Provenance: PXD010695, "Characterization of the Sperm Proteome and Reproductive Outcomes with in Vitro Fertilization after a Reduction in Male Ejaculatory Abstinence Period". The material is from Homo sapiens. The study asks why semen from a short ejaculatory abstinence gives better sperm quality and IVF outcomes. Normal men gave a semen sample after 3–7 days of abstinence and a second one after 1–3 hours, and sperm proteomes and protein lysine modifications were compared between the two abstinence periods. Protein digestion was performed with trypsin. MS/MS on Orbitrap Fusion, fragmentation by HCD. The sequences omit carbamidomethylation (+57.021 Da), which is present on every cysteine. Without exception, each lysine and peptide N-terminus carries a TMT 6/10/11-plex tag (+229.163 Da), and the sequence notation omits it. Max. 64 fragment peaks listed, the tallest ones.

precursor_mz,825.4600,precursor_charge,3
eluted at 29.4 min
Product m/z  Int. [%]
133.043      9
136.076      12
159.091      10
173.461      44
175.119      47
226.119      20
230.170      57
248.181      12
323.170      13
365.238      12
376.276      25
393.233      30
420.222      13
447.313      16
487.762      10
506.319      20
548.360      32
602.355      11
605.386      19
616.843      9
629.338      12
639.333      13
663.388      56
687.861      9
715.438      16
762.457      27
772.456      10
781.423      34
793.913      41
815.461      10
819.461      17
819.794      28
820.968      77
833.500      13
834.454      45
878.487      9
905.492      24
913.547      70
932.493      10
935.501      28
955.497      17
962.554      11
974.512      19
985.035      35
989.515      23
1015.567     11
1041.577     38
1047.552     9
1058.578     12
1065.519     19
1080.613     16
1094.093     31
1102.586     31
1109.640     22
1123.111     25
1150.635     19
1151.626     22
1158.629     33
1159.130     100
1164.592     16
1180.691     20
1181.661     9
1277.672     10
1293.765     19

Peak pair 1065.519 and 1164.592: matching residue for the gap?
The residue mass of valine (V) is 99.068, which matches the gap of 99.073.

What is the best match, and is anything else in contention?
YLVNDACVLAGRPLVSASALR [99%]

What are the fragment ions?
* 175.119 = y1
* 913.547 = y9
* 820.968 = y16++
* 878.487 = y17++
* 935.501 = y18++
* 985.035 = y19++
* 1041.577 = y20++
* 393.233 = b1
* 506.319 = b2
* 605.386 = b3
* 834.454 = b5
* 905.492 = b6
* 1065.519 = b7
* 1164.592 = b8
* 1277.672 = b9
* 781.423 = b12++
* 1058.578 = b18++
* 1094.093 = b19++
* 1150.635 = b20++
* 1109.640 = y11-NH3
* 1293.765 = y13-NH3
* 365.238 = a1
* 819.461 = prec-H2O+++
* 819.794 = prec-NH3+++
* 133.043 = imm. C(cam)
* 136.076 = imm. Y
* 230.170 = tag ion

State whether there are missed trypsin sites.
Zero missed sites.